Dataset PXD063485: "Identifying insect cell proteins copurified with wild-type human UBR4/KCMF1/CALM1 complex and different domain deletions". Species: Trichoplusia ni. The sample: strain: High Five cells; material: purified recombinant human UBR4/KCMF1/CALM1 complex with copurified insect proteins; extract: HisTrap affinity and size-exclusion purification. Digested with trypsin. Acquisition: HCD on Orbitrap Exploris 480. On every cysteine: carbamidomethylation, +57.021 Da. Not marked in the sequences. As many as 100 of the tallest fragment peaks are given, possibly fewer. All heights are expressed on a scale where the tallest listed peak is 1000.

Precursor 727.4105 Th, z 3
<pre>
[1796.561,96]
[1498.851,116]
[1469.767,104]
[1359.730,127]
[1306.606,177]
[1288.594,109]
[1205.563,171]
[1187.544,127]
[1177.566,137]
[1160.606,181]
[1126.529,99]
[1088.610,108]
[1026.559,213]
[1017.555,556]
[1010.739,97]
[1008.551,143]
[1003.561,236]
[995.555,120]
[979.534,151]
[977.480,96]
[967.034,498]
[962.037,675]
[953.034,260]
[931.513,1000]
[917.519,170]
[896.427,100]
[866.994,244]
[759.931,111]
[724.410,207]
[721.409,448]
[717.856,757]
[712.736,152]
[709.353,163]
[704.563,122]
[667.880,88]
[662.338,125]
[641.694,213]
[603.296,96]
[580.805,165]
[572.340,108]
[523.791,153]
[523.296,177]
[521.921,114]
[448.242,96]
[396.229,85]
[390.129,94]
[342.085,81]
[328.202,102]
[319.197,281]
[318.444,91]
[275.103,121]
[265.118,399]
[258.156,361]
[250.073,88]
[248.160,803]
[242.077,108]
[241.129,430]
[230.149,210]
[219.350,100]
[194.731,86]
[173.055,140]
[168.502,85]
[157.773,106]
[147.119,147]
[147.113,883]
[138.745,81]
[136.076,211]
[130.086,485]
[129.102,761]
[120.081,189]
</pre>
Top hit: TRPPVAAGATGLAQRALTEATK
Chance of being right: 90%
Could also be: none
Modified residues: none
Chemical formula: C93H162N30O30
Theoretical neutral mass: 2179.2073 Da
Cleavages seen: 9 of 21
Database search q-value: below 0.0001
Assigned peaks:
y1-H2O 129.10
y1-NH3 130.09
y1 147.11
y2-H2O 230.15
b2-NH3 241.13
y2 248.16
b2 258.16
y3 319.20
y4 448.24
y20+++ 641.69
parent-H2O+++ 721.41
b15++ 724.41
b16++ 759.93
b18++ 866.99
b19++ 931.51
y20-H2O++ 953.03
y20++ 962.04
b20++ 967.03
b11 979.53
b21-H2O++ 1008.55
y10 1088.61